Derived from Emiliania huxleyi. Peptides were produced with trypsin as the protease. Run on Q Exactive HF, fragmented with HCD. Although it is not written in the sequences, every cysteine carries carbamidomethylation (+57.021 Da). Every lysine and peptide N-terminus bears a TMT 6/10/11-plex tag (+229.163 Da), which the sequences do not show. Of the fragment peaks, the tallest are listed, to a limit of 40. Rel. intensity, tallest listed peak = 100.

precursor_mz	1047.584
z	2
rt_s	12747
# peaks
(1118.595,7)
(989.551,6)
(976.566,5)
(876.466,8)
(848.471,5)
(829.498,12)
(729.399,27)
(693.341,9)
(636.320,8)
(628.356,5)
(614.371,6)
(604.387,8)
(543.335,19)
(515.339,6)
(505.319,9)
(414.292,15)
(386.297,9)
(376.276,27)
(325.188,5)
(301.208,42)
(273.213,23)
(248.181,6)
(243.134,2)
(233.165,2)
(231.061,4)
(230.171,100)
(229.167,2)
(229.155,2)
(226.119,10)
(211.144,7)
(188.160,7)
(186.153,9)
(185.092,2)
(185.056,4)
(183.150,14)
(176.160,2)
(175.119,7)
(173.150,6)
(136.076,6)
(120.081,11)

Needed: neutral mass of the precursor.
2093.153 Da [(m/z − 1.00728) × 2].

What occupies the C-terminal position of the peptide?
K, lysine.

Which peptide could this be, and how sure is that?
ALEADFIEFPQVEK 0.99

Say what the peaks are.
120.081 imm F, 226.119 PQ internal, 230.171 cleaved tag, 243.134 LE internal, 273.213 a1, 301.208 b1, 325.188 PQV internal, 376.276 y1, 386.297 a2, 414.292 b2, 505.319 y2, 515.339 a3, 543.335 b3, 604.387 y3, 614.371 b4, 729.399 b5, 829.498 y5, 848.471 a6, 876.466 b6, 976.566 y6, 989.551 b7, 1118.595 b8

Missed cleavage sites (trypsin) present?
None present.

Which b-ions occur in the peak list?
b1, b2, b3, b4, b5, b6, b7 and b8.